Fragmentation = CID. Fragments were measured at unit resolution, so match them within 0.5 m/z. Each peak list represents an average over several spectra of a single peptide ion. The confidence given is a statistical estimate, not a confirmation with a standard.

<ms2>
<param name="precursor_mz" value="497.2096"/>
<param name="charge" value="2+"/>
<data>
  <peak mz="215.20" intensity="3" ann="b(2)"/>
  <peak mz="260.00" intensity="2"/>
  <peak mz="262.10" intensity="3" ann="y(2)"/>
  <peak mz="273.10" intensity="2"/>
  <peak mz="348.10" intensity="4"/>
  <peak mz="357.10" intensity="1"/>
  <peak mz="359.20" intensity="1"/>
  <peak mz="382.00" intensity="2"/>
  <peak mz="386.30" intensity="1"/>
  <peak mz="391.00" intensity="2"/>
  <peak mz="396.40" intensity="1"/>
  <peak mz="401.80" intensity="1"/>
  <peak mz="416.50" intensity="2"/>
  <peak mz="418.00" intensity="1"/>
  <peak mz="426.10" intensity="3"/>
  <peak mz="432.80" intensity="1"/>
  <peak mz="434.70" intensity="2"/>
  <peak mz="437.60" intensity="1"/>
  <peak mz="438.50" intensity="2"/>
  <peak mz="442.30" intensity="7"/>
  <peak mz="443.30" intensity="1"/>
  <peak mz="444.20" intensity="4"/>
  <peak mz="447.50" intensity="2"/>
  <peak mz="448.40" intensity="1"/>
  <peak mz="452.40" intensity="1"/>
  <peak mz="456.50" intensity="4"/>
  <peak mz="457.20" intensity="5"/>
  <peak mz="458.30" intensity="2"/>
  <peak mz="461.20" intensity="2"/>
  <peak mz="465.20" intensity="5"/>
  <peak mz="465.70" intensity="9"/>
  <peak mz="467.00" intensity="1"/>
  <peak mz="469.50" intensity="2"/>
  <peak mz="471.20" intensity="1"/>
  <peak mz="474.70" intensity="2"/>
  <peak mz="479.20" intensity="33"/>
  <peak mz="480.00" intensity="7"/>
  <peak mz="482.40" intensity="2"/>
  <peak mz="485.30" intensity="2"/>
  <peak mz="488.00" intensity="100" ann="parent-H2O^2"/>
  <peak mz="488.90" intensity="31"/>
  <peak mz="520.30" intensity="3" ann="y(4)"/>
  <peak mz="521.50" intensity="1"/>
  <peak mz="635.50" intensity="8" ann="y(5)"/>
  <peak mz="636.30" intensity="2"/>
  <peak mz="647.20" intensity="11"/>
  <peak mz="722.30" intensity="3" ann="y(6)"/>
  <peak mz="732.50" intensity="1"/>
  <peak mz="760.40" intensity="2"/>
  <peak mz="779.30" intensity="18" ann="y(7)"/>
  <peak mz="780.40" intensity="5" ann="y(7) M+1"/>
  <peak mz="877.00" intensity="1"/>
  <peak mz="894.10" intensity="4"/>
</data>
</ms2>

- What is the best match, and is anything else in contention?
  VDGSDEESR [confident, 99%]

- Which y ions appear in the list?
  y2, y4, y5, y6 and y7.

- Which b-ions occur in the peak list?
  b2.